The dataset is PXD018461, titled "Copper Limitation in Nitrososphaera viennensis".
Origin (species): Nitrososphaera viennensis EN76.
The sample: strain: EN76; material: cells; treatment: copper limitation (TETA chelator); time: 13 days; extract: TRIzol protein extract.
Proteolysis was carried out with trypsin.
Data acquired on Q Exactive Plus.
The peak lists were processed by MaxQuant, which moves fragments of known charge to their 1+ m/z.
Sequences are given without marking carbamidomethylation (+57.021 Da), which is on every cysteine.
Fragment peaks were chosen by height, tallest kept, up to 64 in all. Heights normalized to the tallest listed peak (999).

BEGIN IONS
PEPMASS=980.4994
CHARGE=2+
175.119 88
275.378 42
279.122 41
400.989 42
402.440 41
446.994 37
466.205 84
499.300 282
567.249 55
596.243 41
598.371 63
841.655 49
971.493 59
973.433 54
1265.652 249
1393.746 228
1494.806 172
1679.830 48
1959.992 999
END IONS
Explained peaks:
| m/z | ion |
|---|---|
| 1959.992 | precursor |
| 499.300 | y4 |
| 1265.652 | y10 |
| 1393.746 | y11 |
| 1494.806 | y12 |
| 175.119 | y1 |
| 466.205 | b5 |
| 598.371 | y5 |
| 971.493 | precursor-H2O^2+ |
| 567.249 | b6 |
| 973.433 | b9 |
Peptide: AAGEHTKYDLFEVPVQR
Confidence: 90%
Modifications: none
Molecular formula: C88H134N24O27
Theoretical neutral mass: 1958.9850 Da
Bond coverage: 7 of 16
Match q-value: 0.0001
Organism: Nitrososphaera viennensis
Measured neutral mass: 1958.984 Da
Residues whose order the peaks leave open: A1-H5, Y8-D9, L10-E12, P14-Q16